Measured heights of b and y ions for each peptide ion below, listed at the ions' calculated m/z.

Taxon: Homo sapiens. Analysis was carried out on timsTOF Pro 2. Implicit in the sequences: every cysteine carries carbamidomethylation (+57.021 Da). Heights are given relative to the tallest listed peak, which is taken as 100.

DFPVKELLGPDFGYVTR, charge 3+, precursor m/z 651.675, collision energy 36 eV
```text
263.1026 (26) (b(2))
276.1666 (13) (y(2))
360.1554 (13) (b(3))
375.2350 (16) (y(3))
459.2238 (7) (b(4))
477.7376 (100) (y(8) 2+)
506.2484 (20) (y(9) 2+)
538.2984 (39) (y(4))
595.3198 (61) (y(5))
716.3614 (14) (b(6))
742.3882 (24) (y(6))
747.9012 (18) (y(13) 2+)
797.4354 (30) (y(14) 2+)
829.4454 (12) (b(7))
839.4298 (11) (b(15) 2+)
845.9618 (12) (y(15) 2+)
857.4152 (6) (y(7))
942.5295 (13) (b(8))
954.4680 (14) (y(8))
999.5510 (21) (b(9))
1011.4894 (26) (y(9))
1124.5735 (14) (y(10))
1211.6306 (11) (b(11))
1237.6576 (10) (y(11))
```

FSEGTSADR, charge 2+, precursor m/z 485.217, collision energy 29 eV
```text
290.1459 (57) (y(2))
448.2150 (83) (y(4))
549.2627 (25) (y(5))
606.2842 (100) (y(6))
735.3268 (91) (y(7))
822.3588 (100) (y(8))
```

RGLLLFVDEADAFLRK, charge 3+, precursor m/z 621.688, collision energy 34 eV
```text
416.2980 (80) (y(3))
440.2980 (11) (b(4))
553.3820 (65) (b(5))
563.3664 (93) (y(4))
634.4035 (94) (y(5))
700.4504 (45) (b(6))
724.3826 (100) (b(13) 2+)
749.4304 (39) (y(6))
799.5189 (85) (b(7))
820.4676 (61) (y(7))
1043.5884 (30) (b(9))
1064.5371 (43) (y(9))
1163.6055 (78) (y(10))
1229.6525 (12) (b(11))
```

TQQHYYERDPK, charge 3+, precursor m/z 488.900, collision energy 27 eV
```text
230.1135 (17) (b(2))
244.1656 (16) (y(2))
358.1721 (10) (b(3))
495.2310 (19) (b(4))
515.2936 (30) (y(4))
553.7543 (19) (b(8) 2+)
554.2645 (13) (y(8) 2+)
611.2678 (100) (b(9) 2+)
618.2938 (30) (y(9) 2+)
644.3362 (14) (y(5))
658.2944 (10) (b(5))
659.7942 (9) (b(10) 2+)
682.3231 (36) (y(10) 2+)
807.3995 (17) (y(6))
821.3577 (4) (b(6))
950.4003 (10) (b(7))
970.4629 (10) (y(7))
1107.5217 (16) (y(8))
```